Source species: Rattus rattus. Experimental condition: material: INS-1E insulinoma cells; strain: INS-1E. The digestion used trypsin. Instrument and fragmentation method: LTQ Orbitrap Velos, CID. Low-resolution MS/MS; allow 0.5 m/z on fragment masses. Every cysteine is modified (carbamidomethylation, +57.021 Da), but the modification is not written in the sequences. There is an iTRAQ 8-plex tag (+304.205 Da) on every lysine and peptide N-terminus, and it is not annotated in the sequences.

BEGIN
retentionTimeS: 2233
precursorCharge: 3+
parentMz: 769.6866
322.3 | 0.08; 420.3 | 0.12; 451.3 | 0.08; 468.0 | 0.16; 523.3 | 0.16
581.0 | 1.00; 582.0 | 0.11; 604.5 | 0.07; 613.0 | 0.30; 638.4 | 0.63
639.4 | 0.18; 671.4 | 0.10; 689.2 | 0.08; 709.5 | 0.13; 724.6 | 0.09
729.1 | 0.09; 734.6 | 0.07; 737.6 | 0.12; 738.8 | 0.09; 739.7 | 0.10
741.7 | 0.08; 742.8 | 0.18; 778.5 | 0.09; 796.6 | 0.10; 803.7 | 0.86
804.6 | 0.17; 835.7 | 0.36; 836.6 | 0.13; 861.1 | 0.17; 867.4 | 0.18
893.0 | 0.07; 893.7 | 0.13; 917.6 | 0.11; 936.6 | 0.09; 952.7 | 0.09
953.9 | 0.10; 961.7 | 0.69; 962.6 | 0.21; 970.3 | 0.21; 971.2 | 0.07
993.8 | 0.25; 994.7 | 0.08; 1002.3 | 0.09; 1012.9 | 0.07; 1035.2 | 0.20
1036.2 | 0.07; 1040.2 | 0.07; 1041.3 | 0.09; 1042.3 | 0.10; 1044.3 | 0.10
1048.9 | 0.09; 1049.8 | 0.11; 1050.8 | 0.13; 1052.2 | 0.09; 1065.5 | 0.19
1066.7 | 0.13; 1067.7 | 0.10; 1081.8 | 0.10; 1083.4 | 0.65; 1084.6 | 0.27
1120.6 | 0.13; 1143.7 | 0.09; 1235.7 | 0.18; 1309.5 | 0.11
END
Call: W(diox)DASASEPEYM(ox)EEVRR
Conf.: 65%
Other contenders: W(diox)DASASEP(ox)EYMEEVRR 25%
The fragments leave the site open.
Protein match: Mitofusin-2 (Mfn2, Q8R500)
Location: 260-275
Observed mass: 2306.038 Da
Annotation for the first candidate: b7 = 1083.4, b2 = 638.4, y14++ = 835.7, y9++ = 613.0, b7 isotope = 1084.6, b7-H2O = 1065.5, b5 = 867.4, b2 isotope = 639.4, b1 = 523.3, b3 = 709.5, b7-H2O isotope = 1066.7, b9 = 1309.5, y5-NH3 = 671.4, b4 = 796.6, b6-H2O = 936.6, y15++ = 893.0